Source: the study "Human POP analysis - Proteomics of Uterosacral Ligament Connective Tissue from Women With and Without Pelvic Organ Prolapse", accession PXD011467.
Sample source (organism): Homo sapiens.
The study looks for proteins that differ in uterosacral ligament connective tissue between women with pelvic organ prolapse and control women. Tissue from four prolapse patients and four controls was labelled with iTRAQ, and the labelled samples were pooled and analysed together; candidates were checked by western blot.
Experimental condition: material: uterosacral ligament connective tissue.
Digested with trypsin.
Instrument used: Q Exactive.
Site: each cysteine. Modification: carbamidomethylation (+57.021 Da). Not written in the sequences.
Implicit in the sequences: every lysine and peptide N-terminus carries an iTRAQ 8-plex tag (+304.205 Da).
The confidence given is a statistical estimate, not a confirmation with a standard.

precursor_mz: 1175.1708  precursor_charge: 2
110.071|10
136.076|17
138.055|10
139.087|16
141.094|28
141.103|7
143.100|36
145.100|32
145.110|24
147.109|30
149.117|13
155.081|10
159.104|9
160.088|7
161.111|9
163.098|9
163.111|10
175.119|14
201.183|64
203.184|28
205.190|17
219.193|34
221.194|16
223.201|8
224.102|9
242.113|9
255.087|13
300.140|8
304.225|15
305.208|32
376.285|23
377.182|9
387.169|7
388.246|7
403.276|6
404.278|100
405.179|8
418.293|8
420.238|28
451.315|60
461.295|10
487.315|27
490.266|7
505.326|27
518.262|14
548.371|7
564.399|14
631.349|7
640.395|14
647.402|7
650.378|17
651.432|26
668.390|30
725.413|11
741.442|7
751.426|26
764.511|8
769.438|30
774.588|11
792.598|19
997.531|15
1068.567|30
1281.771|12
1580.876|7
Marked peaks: 136.076 = Y immonium | 155.081 = internal PG | 224.102 = internal PGS-H2O | 242.113 = internal PGS | 376.285 = a1 | 404.278 = b1 | 451.315 = y1 | 487.315 = b2-H2O | 505.326 = b2 | 518.262 = internal PGSYL | 564.399 = y2 | 640.395 = a3 | 650.378 = b3-H2O | 651.432 = y3 | 668.390 = b3 | 741.442 = a4 | 751.426 = b4-H2O | 764.511 = y4 | 769.438 = b4 | 997.531 = b6 | 1068.567 = b7 | 1281.771 = y9 | 1580.876 = y12
Call: VTYTPMAPGSYLISIK (99%)
Formula: C95[13C]14H177N23[15N]2O29S
Mass error: -0.2 ppm
Explained intensity: 45%
Backbone bonds with an ion: 10 of 15
Protein match: Filamin-A (FLNA, P21333)
Position in protein: 2485-2500
Organism: Homo sapiens
Order not shown by the fragments: P5-M6, P8-L12